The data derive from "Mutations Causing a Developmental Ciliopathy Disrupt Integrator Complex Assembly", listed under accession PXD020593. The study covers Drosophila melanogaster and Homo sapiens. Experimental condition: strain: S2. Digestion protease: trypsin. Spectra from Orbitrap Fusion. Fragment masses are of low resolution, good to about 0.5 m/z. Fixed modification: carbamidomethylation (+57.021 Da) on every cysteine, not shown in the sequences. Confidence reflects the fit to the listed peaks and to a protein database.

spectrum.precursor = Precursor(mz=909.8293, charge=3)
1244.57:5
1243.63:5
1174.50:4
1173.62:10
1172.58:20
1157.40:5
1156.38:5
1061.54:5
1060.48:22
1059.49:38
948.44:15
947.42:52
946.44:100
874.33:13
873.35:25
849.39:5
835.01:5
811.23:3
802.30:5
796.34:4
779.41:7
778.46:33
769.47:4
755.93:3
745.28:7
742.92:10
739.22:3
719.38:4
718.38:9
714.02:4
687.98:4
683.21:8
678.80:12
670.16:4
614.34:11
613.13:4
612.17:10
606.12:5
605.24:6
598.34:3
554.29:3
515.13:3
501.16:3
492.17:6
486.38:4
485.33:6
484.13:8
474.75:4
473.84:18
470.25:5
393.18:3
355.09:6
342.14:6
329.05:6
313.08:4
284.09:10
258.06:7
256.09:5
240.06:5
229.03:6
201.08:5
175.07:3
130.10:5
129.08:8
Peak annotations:
| m/z | ion |
|---|---|
| 175.07 | y1 |
| 313.08 | a3 |
| 393.18 | y3 |
| 470.25 | b4 |
| 473.84 | y8 2+ |
| 492.17 | y4 |
| 598.34 | b5 |
| 605.24 | y5 |
| 614.34 | b11 2+ |
| 678.80 | b12 2+ |
| 718.38 | y6 |
| 719.38 | y6 13C |
| 742.92 | b13 2+ |
| 745.28 | b6 |
| 778.46 | b14 2+ |
| 802.30 | b7 |
| 835.01 | b15 2+ |
| 849.39 | y7 |
| 873.35 | b8 |
| 874.33 | b8 13C |
| 946.44 | y8 |
| 947.42 | y8 13C |
| 1059.49 | y9 |
| 1060.48 | y9 13C |
| 1156.38 | b10 |
| 1157.40 | b10 13C |
| 1172.58 | y10 |
| 1173.62 | y10 13C |
Potential peptides:
  KLVEQFGAPWAEQAIIPMILVMSR	99%
Mods: none | Intensity explained: 69% | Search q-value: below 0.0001 | Protein: Serine/threonine-protein phosphatase PP2A 65 kDa regulatory subunit (Pp2A-29B, P36179) | Species: Drosophila melanogaster | Observed mass: 2726.466 Da